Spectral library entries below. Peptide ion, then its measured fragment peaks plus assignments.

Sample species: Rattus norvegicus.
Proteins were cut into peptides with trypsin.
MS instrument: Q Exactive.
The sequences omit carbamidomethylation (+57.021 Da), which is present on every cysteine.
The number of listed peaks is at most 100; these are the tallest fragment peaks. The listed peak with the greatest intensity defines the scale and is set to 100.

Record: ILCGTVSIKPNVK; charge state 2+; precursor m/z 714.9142
120.08 15
129.10 72 y(1)-H2O
130.09 18 y(1)-NH3
133.04 45 imm C(cam)
136.07 16
147.11 32 y(1)
175.12 28
197.17 10
199.18 71 a(2)
201.12 16 internal-TV
203.12 17
212.10 18 internal-PN
215.14 18
218.06 12 internal-CG
227.17 32 b(2)
243.13 12
246.18 11 y(2)
274.12 11 internal-LC
301.10 26 internal-CGT-H2O
311.17 15 internal-PNV
319.11 30 internal-CGT
387.20 17 b(3)
400.16 14
440.25 11 y(4)-NH3
457.28 100 y(4)
458.27 11
585.37 30 y(5)
599.35 11
601.83 37 y(11)++
658.38 14 y(12)++
698.45 16 y(6)
785.48 59 y(7)
884.55 29 y(8)
957.50 13
985.60 15 y(9)
1042.62 46 y(10)
1043.65 13
1094.53 16
1185.62 12 y(11)-NH3
1202.65 47 y(11)
Estimated probability: 0.99

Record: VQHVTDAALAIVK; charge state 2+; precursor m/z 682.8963
120.08 30
129.10 38 y(1)-H2O
130.09 17 y(1)-NH3
136.07 64
147.11 31 y(1)
173.13 100
175.12 22
201.09 14
201.12 55
209.14 14
215.14 9
219.11 8
228.13 11 b(2)
229.12 33
237.14 18
246.18 17 y(2)
259.09 17
283.14 29
284.17 11
288.20 37
311.14 15
330.13 12
358.16 19
365.20 36 b(3)
518.27 19
543.28 8
569.34 12 y(11)++
633.31 16
690.33 14
764.36 23
779.40 9
822.41 15 b(8)
892.49 11
893.39 22
894.41 11
901.53 26 y(9)
979.40 9
1000.59 13 y(10)
1006.50 20
1090.44 9
1135.53 15
Estimated probability: 0.99

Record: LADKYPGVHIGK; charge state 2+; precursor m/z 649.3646
129.10 77 y(1)-H2O
136.07 36 imm Y
147.11 16 y(1)
157.13 18 a(2)
173.13 22
175.12 15
185.13 17 b(2)
201.12 10
204.13 25 y(2)
223.11 20
223.15 9 internal-HI-CO
226.12 30
244.13 36 internal-DK
249.16 24
251.10 8
251.15 12 internal-HI
277.15 8
300.15 12 b(3)
315.17 8 internal-ADK
317.22 19 y(3)
322.19 22
334.14 8
391.21 28 internal-PGVH
454.28 20 y(4)
478.23 10 internal-ADKY
504.29 27 internal-PGVHI
534.26 18
563.32 8 a(5)
573.30 15 b(5)-H2O
591.31 30 b(5)
667.36 8
707.41 100 y(7)
783.40 13
844.46 17 b(8)
847.39 8
870.49 33 y(8)
1113.60 8 y(10)
Estimated probability: 0.99